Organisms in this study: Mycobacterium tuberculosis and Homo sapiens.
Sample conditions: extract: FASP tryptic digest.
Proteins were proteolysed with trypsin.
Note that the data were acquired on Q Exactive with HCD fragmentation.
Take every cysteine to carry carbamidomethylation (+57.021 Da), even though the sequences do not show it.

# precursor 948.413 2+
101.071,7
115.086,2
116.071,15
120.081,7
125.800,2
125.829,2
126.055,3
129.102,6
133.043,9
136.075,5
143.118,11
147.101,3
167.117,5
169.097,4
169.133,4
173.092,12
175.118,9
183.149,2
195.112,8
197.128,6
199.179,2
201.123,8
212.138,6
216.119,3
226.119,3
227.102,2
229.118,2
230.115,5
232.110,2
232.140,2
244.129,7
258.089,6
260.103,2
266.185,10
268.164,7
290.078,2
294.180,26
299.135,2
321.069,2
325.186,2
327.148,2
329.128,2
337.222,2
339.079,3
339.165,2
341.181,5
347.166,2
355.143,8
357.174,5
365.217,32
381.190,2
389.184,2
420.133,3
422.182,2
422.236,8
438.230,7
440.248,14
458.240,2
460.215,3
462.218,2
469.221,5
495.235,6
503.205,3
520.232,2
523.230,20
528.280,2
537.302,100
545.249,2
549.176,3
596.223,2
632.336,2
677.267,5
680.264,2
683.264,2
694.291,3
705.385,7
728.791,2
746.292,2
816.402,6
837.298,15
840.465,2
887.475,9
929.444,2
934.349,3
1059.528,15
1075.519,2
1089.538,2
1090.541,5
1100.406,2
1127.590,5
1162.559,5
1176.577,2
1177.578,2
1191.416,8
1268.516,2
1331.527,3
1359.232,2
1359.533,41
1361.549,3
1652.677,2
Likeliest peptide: KCCVECPPCPAPPVAGP
Conf.: confident, 99%
Matched intensity: 58%; Bond coverage: 9 of 16; Source protein: Immunoglobulin heavy constant gamma 2 (IGHG2, P01859); Taxon: Homo sapiens; Precursor neutral mass: 1894.811 Da
Peak labels: 537.30 (y6), 1359.53 (b11), 365.22 (internal APPV), 294.18 (internal PPV), 523.23 (internal PPCPA), 116.07 (y1), 1059.53 (y11), 837.30 (b6), 440.25 (y5), 173.09 (y2), 133.04 (imm. C(cam)), 422.24 (internal PPVAG), 355.14 (internal CPP), 705.39 (y8), 244.13 (y3), 268.16 (internal PVA), 677.27 (b5), 226.12 (y3-H2O), 549.18 (internal CCVE), 420.13 (internal CCV), 1331.53 (a11), 934.35 (b7), 728.79 (b12++), 325.19 (y4-H2O), 1652.68 (b14), 329.13 (internal CPA), 596.22 (b9++), 680.26 (b11++)